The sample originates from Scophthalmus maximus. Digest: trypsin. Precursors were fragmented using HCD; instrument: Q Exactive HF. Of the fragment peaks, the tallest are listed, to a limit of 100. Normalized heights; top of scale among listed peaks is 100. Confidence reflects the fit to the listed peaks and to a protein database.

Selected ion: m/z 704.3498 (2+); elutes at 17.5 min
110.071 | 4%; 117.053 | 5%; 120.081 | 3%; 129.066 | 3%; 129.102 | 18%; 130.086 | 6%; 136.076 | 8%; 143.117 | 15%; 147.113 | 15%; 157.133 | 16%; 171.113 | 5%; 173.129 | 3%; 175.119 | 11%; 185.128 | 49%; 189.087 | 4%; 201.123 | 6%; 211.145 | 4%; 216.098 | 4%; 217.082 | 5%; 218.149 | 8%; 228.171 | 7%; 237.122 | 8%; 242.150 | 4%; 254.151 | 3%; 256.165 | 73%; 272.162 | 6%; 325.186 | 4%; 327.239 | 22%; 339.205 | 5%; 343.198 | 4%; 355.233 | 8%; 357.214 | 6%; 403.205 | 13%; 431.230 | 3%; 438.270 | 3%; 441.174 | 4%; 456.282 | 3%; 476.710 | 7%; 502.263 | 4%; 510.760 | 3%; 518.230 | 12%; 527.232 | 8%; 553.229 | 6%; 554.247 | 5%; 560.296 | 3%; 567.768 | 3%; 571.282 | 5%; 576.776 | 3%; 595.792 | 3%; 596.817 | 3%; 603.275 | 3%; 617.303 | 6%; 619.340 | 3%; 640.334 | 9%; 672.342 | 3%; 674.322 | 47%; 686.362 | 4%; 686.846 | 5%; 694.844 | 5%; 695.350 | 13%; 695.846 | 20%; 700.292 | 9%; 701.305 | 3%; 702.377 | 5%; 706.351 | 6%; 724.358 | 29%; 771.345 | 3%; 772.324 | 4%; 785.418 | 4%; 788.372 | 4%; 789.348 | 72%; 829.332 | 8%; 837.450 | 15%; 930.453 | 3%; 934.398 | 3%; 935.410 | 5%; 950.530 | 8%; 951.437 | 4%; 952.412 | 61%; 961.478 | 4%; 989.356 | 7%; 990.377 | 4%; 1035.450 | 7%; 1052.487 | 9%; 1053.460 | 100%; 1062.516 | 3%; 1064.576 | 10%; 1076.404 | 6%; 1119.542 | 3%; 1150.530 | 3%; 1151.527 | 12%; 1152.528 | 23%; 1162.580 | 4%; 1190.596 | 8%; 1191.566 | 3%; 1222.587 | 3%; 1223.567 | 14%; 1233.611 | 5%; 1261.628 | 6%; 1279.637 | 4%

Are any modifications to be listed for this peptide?
Yes, it has deamidation on N7.

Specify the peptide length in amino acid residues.
13 amino acid residues.

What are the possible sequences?
#1 LAAVTYN[+0.9840]GVDNNR (99%)

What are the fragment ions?
175.119 [y1]; 403.205 [y3]; 518.230 [y4]; 617.303 [y5]; 674.322 [y6]; 789.348 [y7]; 952.412 [y8]; 476.710 [y8^2+]; 1053.460 [y9]; 527.232 [y9^2+]; 1152.528 [y10]; 1223.567 [y11]; 185.128 [b2]; 256.165 [b3]; 355.233 [b4]; 456.282 [b5]; 619.340 [b6]; 1119.542 [b11]; 771.345 [y7-H2O]; 772.324 [y7-NH3]; 934.398 [y8-H2O]; 1035.450 [y9-H2O]; 567.768 [y10-H2O^2+]; 603.275 [y11-H2O^2+]; 438.270 [b5-H2O]; 157.133 [a2]; 228.171 [a3]; 327.239 [a4]; 143.117 [internal AV-CO]; 171.113 [internal AV]; 173.129 [internal VT-CO]; 201.123 [internal VT]; 242.150 [internal AAV]; 254.151 [internal AVT-H2O]; 272.162 [internal AVT]; 343.198 [internal AAVT]; 136.076 [Y immonium]

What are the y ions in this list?
y1, y3, y4, y5, y6, y7, y8, y9, y10 and y11.

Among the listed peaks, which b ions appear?
b2, b3, b4, b5, b6 and b11.

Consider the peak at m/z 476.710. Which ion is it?
The ion at m/z 476.710 is y8^2+, corresponding to the last 8 residues (YNGVDNNR), charge 2+.